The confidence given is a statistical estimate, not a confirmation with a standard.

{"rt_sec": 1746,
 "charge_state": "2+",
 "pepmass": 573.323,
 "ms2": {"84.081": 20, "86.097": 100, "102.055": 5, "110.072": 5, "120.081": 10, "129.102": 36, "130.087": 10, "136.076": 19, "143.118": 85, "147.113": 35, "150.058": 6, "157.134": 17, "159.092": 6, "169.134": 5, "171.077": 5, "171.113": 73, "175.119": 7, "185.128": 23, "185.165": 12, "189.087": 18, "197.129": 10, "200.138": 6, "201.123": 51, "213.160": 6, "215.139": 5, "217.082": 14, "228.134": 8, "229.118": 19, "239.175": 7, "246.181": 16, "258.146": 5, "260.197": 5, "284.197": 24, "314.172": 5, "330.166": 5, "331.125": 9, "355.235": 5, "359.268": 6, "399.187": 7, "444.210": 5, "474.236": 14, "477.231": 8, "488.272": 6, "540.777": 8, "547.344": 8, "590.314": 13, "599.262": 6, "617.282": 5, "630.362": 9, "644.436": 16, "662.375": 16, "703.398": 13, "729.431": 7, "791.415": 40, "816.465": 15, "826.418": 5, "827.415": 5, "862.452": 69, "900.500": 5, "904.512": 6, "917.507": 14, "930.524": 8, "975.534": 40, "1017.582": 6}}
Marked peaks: 147.113 y1 +K; 260.197 y2 +I; 630.362 y5 +QNQ; 862.452 y7 +TM; 975.534 y8 +I; 488.272 y8²⁺; 171.113 b1 +[Carbamidomethyl]-I; 284.197 b2 +I; 129.102 y1-H2O; 130.087 y1-NH3; 143.118 a1; 197.129 int IT-H2O; 215.139 int IT; 84.081 imm K-NH3; 86.097 imm L/I
Matches: {"[Carbamidomethyl]-IITMQNQIK": "medium", "AIVAMGNTQIK": "very low"}
More than one sequence is compatible with the scan.

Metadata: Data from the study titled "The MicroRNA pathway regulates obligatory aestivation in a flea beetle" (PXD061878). Sampled organism(s): Psylliodes chrysocephalus. Experimental condition: material: whole body, adult females (pool of 4). Peptides were produced with trypsin as the protease. Acquisition details: instrument Q Exactive, fragmentation HCD.